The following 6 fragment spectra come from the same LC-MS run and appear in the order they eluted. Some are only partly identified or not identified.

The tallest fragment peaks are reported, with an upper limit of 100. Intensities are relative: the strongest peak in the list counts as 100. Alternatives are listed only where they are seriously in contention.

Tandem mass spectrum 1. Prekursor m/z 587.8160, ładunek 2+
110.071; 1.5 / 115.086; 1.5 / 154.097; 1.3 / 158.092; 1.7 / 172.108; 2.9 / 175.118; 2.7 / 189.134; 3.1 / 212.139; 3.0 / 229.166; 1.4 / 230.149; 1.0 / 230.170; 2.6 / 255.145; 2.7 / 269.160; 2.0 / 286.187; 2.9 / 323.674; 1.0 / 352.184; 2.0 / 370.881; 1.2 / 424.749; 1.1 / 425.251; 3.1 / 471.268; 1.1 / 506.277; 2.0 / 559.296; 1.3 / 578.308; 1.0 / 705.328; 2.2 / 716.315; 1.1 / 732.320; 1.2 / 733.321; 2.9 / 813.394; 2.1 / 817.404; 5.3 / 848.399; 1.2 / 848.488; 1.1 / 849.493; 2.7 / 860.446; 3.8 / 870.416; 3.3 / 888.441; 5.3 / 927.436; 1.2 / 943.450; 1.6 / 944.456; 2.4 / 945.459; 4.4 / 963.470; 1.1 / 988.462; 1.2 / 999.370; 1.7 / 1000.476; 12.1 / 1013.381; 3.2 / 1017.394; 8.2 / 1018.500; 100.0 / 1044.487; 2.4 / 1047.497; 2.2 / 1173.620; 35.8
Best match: [TMTpro]-GGGGGGGGGAPR[Methyl]
Posterior probability: 0.40
Alternative assignments: none close
Fragment ions:
m/z 172.108: y1-NH3
m/z 189.134: y1
m/z 269.160: y2-NH3
m/z 286.187: y2
m/z 471.268: y5
m/z 813.394: y11

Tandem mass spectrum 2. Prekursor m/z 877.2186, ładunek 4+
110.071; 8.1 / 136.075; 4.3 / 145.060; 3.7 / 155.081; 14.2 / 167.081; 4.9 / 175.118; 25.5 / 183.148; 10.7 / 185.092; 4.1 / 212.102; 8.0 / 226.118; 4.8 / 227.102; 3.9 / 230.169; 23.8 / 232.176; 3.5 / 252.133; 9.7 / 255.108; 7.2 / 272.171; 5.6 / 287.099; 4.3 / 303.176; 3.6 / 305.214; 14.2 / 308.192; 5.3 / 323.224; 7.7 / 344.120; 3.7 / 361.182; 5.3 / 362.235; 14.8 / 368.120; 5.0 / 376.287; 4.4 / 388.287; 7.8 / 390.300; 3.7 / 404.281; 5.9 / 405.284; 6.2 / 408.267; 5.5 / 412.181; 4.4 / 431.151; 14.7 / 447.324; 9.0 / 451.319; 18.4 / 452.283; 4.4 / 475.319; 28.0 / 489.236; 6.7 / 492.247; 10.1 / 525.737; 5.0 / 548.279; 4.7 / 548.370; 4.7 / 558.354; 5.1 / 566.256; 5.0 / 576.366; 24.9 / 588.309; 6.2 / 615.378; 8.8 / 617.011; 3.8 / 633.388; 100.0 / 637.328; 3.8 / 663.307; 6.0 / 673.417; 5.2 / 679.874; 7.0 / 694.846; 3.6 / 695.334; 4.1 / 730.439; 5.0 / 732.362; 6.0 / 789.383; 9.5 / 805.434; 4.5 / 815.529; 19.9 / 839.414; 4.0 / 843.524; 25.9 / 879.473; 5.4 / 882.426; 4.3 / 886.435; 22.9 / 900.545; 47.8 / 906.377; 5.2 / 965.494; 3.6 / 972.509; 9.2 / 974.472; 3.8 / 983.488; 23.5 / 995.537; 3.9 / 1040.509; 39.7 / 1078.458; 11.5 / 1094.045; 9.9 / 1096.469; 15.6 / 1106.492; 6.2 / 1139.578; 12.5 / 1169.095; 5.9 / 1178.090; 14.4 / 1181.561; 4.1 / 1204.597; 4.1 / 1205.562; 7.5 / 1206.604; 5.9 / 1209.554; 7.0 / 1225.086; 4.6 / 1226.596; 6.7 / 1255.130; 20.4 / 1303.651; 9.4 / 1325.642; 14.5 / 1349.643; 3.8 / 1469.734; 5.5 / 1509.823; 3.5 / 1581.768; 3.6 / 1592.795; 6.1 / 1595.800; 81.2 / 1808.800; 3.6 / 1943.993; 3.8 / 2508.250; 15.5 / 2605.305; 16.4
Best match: [TMTpro]-GLTGPIGPPGPAGAN[Deamidated]GEK[TMTpro]GEVGPPGPSGSTGAR
Posterior probability: 0.95
Alternative assignments: none close
Modifications: a TMTpro tag on the N-terminus, deamidation on N15 and a TMTpro tag on K18; Molecular formula: C139[13C]14H247N39[15N]4O50; Precursor error: -0.1 ppm; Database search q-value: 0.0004
Fragment ions:
m/z 145.060: internal SG
m/z 155.081: internal GP
m/z 167.081: internal PS-H2O
m/z 175.118: y1
m/z 185.092: internal PS
m/z 226.118: internal GPA
m/z 252.133: internal GPP
m/z 303.176: y3
m/z 305.214: intact tag
m/z 362.235: b1
m/z 412.181: internal PAGAN[Deamidated]
m/z 447.324: a2
m/z 475.319: b2
m/z 492.247: y11^2+
m/z 548.279: y6
m/z 548.370: a3
m/z 558.354: b3-H2O
m/z 576.366: b3
m/z 615.378: b4-H2O
m/z 633.388: b4
m/z 730.439: b5
m/z 732.362: y8
m/z 789.383: y9
m/z 815.529: a6
m/z 843.524: b6
m/z 879.473: y16^2+
m/z 886.435: y10
m/z 900.545: b7
m/z 972.509: y18^2+
m/z 983.488: y11
m/z 1040.509: y12
m/z 1094.045: y21^2+
m/z 1139.578: y13
m/z 1169.095: y23-H2O^2+
m/z 1178.090: y23^2+
m/z 1206.604: y24^2+
m/z 1255.130: y25^2+
m/z 1303.651: y26^2+
m/z 1325.642: y15
m/z 1943.993: y18

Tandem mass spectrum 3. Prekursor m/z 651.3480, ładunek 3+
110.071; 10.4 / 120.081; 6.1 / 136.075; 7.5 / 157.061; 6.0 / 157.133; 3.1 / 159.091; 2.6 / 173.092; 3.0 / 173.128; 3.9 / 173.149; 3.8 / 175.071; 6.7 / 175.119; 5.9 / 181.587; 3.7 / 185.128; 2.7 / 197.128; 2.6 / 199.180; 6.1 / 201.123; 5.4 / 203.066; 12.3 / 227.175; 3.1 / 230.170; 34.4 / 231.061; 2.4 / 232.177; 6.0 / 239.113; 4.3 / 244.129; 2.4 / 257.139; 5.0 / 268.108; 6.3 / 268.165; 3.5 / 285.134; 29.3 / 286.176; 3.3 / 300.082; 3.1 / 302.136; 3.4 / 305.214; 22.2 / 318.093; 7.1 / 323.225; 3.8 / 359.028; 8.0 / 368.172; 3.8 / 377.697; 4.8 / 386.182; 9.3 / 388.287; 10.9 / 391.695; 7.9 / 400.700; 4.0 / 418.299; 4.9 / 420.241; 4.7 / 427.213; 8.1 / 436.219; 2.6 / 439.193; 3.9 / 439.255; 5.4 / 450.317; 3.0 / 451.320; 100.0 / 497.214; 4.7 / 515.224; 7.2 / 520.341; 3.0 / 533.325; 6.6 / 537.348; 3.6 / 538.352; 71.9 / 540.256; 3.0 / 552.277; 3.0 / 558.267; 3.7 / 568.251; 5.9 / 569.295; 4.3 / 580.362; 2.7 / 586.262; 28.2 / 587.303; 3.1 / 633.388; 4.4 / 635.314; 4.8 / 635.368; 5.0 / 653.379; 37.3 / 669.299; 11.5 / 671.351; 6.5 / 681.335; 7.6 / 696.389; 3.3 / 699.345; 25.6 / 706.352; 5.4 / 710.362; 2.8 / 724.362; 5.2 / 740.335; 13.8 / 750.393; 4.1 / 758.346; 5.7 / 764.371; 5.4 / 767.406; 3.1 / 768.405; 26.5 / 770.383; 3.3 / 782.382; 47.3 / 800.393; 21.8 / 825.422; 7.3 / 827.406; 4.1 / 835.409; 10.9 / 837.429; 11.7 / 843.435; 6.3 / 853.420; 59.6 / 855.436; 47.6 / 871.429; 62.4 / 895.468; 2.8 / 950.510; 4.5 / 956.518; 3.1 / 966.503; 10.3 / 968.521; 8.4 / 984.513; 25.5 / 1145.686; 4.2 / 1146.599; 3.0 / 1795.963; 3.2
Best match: FHTEALTALLSDDSK[TMTpro]
Posterior probability: 0.99
Alternative assignments: none close
Modifications: a TMTpro tag on K15; Molecular formula: C80[13C]7H139N19[15N]2O29; Precursor error: -0.1 ppm; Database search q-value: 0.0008
Fragment ions:
m/z 110.071: Imm-H
m/z 120.081: Imm-F
m/z 157.133: internal AL-CO
m/z 173.092: internal TA
m/z 173.128: internal LS-CO
m/z 175.071: internal SD-CO
m/z 185.128: internal AL
m/z 199.180: internal LL-CO
m/z 201.123: internal LS
m/z 203.066: internal SD
m/z 227.175: internal LL
m/z 231.061: internal DD
m/z 239.113: internal HT
m/z 257.139: a2
m/z 268.165: internal ALT-H2O
m/z 285.134: b2
m/z 286.176: internal ALT
m/z 300.082: internal SDD-H2O
m/z 302.136: internal TEA
m/z 305.214: intact tag
m/z 318.093: internal SDD
m/z 368.172: b3-H2O
m/z 386.182: b3
m/z 391.695: b7-H2O^2+
m/z 400.700: b7^2+
m/z 427.213: b8-H2O^2+
m/z 436.219: b8^2+
m/z 439.193: internal HTEA
m/z 451.320: y1
m/z 497.214: b4-H2O
m/z 515.224: b4
m/z 520.341: y2-H2O
m/z 538.352: y2
m/z 558.267: a5
m/z 568.251: b5-H2O
m/z 586.262: b5
m/z 635.368: y3-H2O
m/z 653.379: y3
m/z 671.351: a6
m/z 681.335: b6-H2O
m/z 699.345: b6
m/z 750.393: y4-H2O
m/z 768.405: y4
m/z 782.382: b7-H2O
m/z 800.393: b7
m/z 837.429: y5-H2O
m/z 843.435: a8
m/z 853.420: b8-H2O
m/z 855.436: y5
m/z 871.429: b8
m/z 950.510: y6-H2O
m/z 956.518: a9
m/z 966.503: b9-H2O
m/z 968.521: y6
m/z 984.513: b9

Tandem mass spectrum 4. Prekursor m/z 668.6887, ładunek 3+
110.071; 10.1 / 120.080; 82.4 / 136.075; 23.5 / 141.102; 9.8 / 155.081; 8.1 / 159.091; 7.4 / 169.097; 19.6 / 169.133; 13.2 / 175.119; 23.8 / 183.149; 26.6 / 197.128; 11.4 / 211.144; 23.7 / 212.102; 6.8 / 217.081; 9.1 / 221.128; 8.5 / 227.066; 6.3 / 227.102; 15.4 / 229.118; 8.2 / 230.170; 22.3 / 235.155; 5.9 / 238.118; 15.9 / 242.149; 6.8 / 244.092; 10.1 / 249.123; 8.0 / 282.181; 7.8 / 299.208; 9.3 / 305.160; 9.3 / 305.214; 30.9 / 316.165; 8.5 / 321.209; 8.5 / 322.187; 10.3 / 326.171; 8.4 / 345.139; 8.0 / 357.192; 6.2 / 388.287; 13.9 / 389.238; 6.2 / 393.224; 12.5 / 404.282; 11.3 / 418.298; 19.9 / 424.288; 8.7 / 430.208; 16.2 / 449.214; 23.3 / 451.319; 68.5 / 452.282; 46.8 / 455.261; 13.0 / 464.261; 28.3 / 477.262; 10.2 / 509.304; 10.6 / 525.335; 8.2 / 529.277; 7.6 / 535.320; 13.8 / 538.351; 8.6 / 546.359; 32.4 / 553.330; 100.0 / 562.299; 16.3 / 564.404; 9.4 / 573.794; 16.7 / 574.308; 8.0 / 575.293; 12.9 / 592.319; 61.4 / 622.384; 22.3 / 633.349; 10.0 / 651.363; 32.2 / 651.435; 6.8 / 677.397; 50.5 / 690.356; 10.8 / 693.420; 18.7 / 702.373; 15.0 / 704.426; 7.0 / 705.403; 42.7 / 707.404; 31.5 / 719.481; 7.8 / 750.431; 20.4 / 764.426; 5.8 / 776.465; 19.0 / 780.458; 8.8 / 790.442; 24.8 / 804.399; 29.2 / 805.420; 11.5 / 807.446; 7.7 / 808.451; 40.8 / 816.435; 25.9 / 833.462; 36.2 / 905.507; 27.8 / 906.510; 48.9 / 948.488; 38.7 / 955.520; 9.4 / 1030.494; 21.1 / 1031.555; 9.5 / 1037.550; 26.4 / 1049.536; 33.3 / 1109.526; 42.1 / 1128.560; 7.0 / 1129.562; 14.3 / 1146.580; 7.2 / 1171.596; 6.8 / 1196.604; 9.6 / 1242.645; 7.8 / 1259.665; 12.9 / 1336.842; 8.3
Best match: [TMTpro]-FTPGTFTN[Deamidated]QIQAAFR
Posterior probability: 0.99
Alternative assignments: none close
Modifications: a TMTpro tag on the N-terminus and deamidation on N8; Molecular formula: C86[13C]7H139N21[15N]2O26; Precursor error: +0.3 ppm; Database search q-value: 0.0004
Fragment ions:
m/z 120.080: Imm-F
m/z 175.119: y1
m/z 305.160: y2-NH3
m/z 305.214: intact tag
m/z 322.187: y2
m/z 345.139: internal TN[Deamidated]Q
m/z 393.224: y3
m/z 424.288: a1
m/z 452.282: b1
m/z 464.261: y4
m/z 525.335: a2
m/z 535.320: b2-H2O
m/z 553.330: b2
m/z 575.293: y5-NH3
m/z 592.319: y5
m/z 622.384: a3
m/z 705.403: y6
m/z 707.404: b4
m/z 780.458: a5
m/z 790.442: b5-H2O
m/z 808.451: b5
m/z 816.435: y7-NH3
m/z 833.462: y7
m/z 948.488: y8
m/z 955.520: b6
m/z 1049.536: y9
m/z 1171.596: b8
m/z 1196.604: y10

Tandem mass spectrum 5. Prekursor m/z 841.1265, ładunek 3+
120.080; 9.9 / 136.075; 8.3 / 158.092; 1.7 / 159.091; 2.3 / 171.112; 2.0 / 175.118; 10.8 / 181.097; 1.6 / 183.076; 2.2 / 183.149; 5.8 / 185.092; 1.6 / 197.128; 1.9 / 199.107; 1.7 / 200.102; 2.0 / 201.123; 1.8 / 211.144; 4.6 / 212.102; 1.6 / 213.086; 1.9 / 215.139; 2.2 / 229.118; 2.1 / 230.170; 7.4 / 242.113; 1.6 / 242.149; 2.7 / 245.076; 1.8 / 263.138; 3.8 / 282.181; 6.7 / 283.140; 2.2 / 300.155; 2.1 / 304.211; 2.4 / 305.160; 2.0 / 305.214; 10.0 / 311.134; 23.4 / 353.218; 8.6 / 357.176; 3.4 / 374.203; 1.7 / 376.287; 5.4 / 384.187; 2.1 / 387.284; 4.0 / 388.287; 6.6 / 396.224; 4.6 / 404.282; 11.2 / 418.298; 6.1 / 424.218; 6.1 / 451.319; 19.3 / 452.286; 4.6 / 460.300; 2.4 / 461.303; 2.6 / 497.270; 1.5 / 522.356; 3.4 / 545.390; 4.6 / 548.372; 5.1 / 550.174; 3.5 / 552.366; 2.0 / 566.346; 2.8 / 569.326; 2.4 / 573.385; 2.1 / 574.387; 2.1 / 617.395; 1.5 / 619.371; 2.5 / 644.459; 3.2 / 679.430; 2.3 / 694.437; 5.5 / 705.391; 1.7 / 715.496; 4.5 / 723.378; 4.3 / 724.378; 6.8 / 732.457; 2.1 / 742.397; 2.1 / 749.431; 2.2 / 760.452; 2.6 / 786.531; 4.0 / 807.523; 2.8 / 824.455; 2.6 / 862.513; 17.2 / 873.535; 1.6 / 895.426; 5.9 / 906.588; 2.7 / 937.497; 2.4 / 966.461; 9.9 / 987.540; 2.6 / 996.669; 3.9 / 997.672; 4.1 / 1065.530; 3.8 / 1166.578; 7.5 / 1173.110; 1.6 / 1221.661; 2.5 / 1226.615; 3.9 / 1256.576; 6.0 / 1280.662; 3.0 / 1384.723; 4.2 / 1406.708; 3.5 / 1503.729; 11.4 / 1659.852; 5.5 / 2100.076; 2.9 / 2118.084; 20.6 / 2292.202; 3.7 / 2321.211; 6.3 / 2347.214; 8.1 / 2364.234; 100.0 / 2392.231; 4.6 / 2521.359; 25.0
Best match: [TMTpro]-VPTTGIIEYPFDLQSVIFR with a sodium ion in place of a proton (+21.982 Da); the site is not settled
Posterior probability: 0.40
Alternative assignments: none close
Fragment ions:
m/z 120.080: Imm-F
m/z 136.075: Imm-Y
m/z 158.092: y1-NH3
m/z 175.118: y1
m/z 300.155: internal PTT
m/z 305.160: y2-NH3
m/z 305.214: intact tag
m/z 357.176: internal DLQ
m/z 376.287: a1
m/z 404.282: b1
m/z 574.387: a3
m/z 732.457: a5
m/z 749.431: y6
m/z 760.452: b5
m/z 862.513: y7
m/z 873.535: b6
m/z 1221.661: y10
m/z 1384.723: y11
m/z 1659.852: b12
m/z 2100.076: y18-H2O
m/z 2118.084: y18
m/z 2521.359: parent

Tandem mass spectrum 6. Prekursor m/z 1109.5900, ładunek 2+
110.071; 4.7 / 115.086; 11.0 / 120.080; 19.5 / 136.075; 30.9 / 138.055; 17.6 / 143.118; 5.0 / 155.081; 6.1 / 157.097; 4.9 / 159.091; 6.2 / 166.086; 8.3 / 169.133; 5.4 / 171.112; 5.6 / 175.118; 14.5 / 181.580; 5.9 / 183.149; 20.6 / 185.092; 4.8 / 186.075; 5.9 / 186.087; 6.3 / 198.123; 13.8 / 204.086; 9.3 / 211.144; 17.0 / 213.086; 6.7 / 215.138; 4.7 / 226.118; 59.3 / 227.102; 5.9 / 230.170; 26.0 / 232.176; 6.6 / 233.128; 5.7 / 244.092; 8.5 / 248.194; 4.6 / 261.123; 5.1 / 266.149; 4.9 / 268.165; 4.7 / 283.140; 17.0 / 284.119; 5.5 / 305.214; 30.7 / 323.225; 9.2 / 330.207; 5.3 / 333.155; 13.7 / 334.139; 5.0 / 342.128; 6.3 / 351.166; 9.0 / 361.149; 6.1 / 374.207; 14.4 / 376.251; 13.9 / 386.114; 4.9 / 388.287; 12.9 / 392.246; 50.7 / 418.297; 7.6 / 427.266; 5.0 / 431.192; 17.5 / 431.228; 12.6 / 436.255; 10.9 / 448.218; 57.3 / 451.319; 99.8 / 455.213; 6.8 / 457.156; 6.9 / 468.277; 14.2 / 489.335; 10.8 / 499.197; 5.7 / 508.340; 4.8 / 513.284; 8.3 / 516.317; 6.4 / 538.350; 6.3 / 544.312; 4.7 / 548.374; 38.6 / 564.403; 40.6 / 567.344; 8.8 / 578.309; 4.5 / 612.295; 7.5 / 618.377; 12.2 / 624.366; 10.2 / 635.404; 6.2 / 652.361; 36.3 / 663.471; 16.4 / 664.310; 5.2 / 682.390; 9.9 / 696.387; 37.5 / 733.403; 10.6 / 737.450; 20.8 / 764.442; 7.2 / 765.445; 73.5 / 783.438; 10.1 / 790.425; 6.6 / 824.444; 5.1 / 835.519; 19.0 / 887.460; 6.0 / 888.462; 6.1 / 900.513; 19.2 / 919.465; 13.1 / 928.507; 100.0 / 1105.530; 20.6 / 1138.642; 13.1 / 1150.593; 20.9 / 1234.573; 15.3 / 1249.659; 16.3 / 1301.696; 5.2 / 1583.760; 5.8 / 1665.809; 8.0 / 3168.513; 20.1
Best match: [TMTpro]-SPYLYPLYGLGELPQGF
Posterior probability: 0.99
Alternative assignments: none close
Modifications: a TMTpro tag on the N-terminus; Molecular formula: C102[13C]7H157N19[15N]2O28; Precursor error: -1.3 ppm; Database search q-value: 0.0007; Specificity: one end was not made by the enzyme
Fragment ions:
m/z 120.080: Imm-F
m/z 136.075: Imm-Y
m/z 166.086: y1
m/z 283.140: internal PQG
m/z 305.214: intact tag
m/z 333.155: y3-H2O
m/z 334.139: y3-NH3
m/z 351.166: y3
m/z 374.207: internal PYL
m/z 392.246: b1
m/z 431.192: y4-NH3
m/z 431.228: internal PLYG
m/z 448.218: y4
m/z 544.312: internal PLYGL
m/z 624.366: a3
m/z 652.361: b3
m/z 737.450: a4
m/z 765.445: b4
m/z 900.513: a5
m/z 928.507: b5
m/z 1138.642: b7
m/z 1301.696: b8

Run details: Derived from Mus musculus. Sample details: material: chondrocytes; extract: total protein (unenriched); fraction: 04. Digestion was done with trypsin. Measurements were performed with Orbitrap Fusion Lumos as the instrument.